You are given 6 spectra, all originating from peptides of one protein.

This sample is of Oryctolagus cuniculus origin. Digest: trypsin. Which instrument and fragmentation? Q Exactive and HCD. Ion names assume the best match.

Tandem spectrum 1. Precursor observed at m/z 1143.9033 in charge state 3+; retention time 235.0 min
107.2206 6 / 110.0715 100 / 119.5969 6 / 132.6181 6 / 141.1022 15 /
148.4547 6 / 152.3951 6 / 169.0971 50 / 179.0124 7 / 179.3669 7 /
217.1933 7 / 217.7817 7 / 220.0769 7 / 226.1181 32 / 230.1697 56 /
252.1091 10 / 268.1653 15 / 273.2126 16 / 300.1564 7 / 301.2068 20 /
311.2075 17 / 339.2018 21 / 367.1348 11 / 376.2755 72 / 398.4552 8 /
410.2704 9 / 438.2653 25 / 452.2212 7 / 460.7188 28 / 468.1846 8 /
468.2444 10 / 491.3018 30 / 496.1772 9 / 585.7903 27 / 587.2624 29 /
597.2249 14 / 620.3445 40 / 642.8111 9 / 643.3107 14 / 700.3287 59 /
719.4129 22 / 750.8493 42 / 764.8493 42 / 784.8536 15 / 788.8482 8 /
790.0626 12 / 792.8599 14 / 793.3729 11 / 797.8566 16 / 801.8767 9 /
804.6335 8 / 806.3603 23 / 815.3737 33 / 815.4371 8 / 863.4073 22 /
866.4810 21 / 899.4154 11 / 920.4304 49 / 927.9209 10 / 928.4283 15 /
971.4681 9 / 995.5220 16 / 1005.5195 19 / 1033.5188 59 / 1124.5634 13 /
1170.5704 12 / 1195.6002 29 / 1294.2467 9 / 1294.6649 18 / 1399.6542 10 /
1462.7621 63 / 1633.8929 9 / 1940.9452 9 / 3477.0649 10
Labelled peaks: y1 (376.2755) | y2 (491.3018) | y3 (620.3445) | y4 (719.4129) | y5 (866.4810) | y6 (995.5220) | y7 (1124.5634) | y8 (1195.6002) | y9 (1294.6649) | y11 (1462.7621) | b1 (301.2068) | b2 (438.2653) | b3 (587.2624) | b5 (863.4073) | b6 (920.4304) | b6++ (460.7188) | b7 (1033.5188) | b8 (1170.5704) | b8++ (585.7903) | b9++ (642.8111) | b10 (1399.6542) | b10++ (700.3287) | b11++ (764.8493) | b12++ (815.3737) | b14++ (899.4154) | b15++ (927.9209) | b12-H2O++ (806.3603) | a1 (273.2126) | a2 (410.2704) | a7 (1005.5195) | internal PA-CO (141.1022) | internal PA (169.0971) | internal PAG (226.1181) | internal HN (252.1091) | internal GLP (268.1653) | internal VAE (300.1564) | internal PAGL (339.2018) | internal HND (367.1348) | internal PAVAE (468.2444) | internal HNDE (496.1772) | imm(H) (110.0715) | whole tag (230.1697) | b9++ iso1 (643.3107) | b15++ iso1 (928.4283)
Peptide call: (+229.16)-AHC(+45.99)IYGLHNDETPAGLPAVAEEFVEDK(+229.16) 0.99

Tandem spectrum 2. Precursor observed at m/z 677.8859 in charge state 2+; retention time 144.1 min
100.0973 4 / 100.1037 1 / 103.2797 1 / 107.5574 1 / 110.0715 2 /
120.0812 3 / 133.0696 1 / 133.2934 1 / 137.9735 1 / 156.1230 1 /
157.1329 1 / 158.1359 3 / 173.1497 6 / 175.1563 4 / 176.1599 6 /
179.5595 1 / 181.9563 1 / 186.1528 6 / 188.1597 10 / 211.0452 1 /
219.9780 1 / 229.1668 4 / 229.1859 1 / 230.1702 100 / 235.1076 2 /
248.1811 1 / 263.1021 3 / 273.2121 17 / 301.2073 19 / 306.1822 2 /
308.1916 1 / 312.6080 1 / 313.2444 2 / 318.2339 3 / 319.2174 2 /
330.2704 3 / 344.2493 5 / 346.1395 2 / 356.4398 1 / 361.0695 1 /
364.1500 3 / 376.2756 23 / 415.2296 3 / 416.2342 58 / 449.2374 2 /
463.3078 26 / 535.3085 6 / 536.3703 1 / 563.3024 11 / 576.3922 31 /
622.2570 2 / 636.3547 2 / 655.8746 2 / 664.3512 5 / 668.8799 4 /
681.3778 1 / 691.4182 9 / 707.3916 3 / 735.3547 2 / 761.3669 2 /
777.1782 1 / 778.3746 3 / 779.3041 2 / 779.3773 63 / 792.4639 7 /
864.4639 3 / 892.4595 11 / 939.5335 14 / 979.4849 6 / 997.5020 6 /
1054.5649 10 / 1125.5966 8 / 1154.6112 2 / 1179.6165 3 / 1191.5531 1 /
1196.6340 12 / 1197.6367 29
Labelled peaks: y1 (376.2756) | y2 (463.3078) | y3 (576.3922) | y4 (691.4182) | y5 (792.4639) | y6 (939.5335) | y7 (1054.5649) | b1 (301.2073) | b2 (416.2342) | b3 (563.3024) | b4 (664.3512) | b5 (779.3773) | b6 (892.4595) | b7 (979.4849) | b5-H2O (761.3669) | a1 (273.2121) | a3 (535.3085) | a4 (636.3547) | a6 (864.4639) | precursor-H2O++ (668.8799) | internal DF-CO (235.1076) | internal DF (263.1021) | internal DFT-H2O (346.1395) | internal DFT (364.1500) | imm(F) (120.0812) | whole tag (230.1702)
Peptide call: (+229.16)-ADFTDISK(+229.16) 0.99

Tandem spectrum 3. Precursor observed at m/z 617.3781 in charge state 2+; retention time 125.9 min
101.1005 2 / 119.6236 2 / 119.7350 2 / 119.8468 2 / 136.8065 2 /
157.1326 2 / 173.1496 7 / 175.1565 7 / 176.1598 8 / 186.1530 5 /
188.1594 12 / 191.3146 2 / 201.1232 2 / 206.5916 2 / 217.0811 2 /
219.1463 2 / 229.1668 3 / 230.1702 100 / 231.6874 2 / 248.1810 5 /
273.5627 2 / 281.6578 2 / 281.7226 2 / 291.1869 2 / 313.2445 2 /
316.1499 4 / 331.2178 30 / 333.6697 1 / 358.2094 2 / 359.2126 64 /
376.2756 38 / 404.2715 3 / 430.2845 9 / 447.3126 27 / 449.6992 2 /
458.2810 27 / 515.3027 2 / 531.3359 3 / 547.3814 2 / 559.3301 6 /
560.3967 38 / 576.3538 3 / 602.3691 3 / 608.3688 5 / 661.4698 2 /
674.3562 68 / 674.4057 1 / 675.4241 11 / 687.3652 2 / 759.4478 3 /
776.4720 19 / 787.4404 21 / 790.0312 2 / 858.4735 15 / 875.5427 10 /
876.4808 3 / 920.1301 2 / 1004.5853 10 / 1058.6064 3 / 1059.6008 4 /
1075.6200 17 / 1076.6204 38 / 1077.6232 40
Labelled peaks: y1 (376.2756) | y2 (447.3126) | y3 (560.3967) | y4 (675.4241) | y5 (776.4720) | y6 (875.5427) | b1 (359.2126) | b2 (458.2810) | b3 (559.3301) | b4 (674.3562) | b5 (787.4404) | b6 (858.4735) | y5-NH3 (759.4478) | a1 (331.2178) | a2 (430.2845) | a3 (531.3359) | precursor-H2O++ (608.3688) | internal VT (201.1232) | internal TD (217.0811) | internal VTD (316.1499) | whole tag (230.1702)
Peptide call: (+229.16)-EVTDLAK(+229.16) 0.99

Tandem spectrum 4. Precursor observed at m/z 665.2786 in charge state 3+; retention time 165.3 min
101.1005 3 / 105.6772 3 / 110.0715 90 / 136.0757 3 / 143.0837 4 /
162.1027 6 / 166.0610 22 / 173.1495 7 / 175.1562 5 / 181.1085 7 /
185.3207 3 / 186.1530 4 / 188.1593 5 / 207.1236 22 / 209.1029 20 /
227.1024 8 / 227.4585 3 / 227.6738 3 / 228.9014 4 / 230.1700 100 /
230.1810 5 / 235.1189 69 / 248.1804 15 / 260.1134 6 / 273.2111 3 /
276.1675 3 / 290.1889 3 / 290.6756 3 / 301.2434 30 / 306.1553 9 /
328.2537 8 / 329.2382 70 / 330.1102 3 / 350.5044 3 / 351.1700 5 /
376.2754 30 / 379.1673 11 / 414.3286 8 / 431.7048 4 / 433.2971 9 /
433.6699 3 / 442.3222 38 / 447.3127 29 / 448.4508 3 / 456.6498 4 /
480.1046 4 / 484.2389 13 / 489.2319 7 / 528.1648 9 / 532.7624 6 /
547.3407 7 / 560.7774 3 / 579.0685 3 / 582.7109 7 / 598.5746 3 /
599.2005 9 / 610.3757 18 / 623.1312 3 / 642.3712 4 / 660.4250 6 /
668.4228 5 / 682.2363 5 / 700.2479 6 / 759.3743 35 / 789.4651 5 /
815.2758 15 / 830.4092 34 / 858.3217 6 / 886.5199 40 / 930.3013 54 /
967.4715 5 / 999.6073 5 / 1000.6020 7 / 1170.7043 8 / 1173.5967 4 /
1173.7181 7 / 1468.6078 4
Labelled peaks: y1 (376.2754) | y2 (447.3127) | y3 (610.3757) | y4 (759.3743) | y5 (830.4092) | y6 (967.4715) | y6++ (484.2389) | y7++ (532.7624) | b1 (379.1673) | b2 (528.1648) | b3 (599.2005) | b4 (700.2479) | b5 (815.2758) | b6 (930.3013) | b8++ (582.7109) | b4-H2O (682.2363) | a1 (351.1700) | internal PHA (306.1553) | imm(H) (110.0715) | imm(Y) (136.0757) | whole tag (230.1700)
Peptide call: (+229.16)-C(+45.99)C(+45.99)ATDDPHAC(+45.99)YAK(+229.16) 0.99

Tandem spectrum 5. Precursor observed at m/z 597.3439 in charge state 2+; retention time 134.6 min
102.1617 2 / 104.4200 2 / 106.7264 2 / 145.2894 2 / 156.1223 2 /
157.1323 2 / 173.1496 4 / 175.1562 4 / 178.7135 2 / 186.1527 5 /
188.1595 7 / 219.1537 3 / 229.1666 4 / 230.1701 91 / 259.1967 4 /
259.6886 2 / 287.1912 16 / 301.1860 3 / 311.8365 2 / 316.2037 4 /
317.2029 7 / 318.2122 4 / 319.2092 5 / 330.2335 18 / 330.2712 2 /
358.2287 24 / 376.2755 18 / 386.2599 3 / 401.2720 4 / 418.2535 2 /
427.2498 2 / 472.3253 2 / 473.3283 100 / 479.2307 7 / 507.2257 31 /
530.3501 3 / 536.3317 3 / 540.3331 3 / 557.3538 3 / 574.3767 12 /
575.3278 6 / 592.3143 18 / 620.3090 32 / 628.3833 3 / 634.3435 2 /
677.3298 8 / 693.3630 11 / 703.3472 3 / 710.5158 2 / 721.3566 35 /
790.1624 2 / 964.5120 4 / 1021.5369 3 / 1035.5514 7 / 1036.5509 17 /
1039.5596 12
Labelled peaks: y1 (376.2755) | y2 (473.3283) | y3 (574.3767) | b1 (287.1912) | b2 (358.2287) | b3 (507.2257) | b4 (620.3090) | b5 (721.3566) | y3-NH3 (557.3538) | b5-H2O (703.3472) | a1 (259.1967) | a2 (330.2335) | a3 (479.2307) | a4 (592.3143) | a5 (693.3630) | whole tag (230.1701)
Peptide call: (+229.16)-GAC(+45.99)LTPK(+229.16) 0.99

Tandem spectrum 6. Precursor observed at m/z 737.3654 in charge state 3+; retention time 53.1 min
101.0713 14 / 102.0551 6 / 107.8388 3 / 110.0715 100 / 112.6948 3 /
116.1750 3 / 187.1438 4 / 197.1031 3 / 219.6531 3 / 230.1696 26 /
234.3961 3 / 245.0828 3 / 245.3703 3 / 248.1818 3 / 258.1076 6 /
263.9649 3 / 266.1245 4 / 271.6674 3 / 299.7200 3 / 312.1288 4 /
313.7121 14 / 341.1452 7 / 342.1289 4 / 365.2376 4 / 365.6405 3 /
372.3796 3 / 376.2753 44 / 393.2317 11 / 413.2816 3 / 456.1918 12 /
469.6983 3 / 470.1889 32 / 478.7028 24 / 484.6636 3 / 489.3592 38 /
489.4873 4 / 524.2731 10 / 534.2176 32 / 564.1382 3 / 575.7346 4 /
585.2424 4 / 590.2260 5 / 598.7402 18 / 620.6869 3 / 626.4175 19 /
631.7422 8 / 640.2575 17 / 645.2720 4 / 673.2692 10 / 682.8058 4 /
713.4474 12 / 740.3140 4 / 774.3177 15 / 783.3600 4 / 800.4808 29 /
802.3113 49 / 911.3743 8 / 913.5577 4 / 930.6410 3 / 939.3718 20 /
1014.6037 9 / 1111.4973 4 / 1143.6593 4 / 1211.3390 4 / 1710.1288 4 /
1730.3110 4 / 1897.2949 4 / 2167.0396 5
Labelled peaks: y1 (376.2753) | y2 (489.3592) | y3 (626.4175) | y3++ (313.7121) | y4 (713.4474) | y5 (800.4808) | y6 (913.5577) | y7 (1014.6037) | y8 (1143.6593) | b1 (393.2317) | b2 (524.2731) | b3 (673.2692) | b4 (802.3113) | b5 (939.3718) | b5++ (470.1889) | b6++ (534.2176) | b7++ (598.7402) | b7-NH3++ (590.2260) | b8-H2O++ (640.2575) | b10-H2O++ (740.3140) | a1 (365.2376) | a3 (645.2720) | a4 (774.3177) | a5 (911.3743) | internal QE (258.1076) | internal HQ (266.1245) | internal SSH (312.1288) | imm(Q) (101.0713) | imm(E) (102.0551) | imm(H) (110.0715) | whole tag (230.1696)
Peptide call: (+229.16)-YMC(+45.99)EHQETISSHLK(+229.16) 0.99

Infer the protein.
Albumin (ALB, P49065).

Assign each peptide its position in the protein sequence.
EVTDLAK (69-75), GACLTPK (199-205), ADFTDISK (250-257), YMCEHQETISSHLK (287-300), AHCIYGLHNDETPAGLPAVAEEFVEDK (311-337), CCATDDPHACYAK (384-396).

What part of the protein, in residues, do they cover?
Sequence coverage is 12% (76 of 608 residues).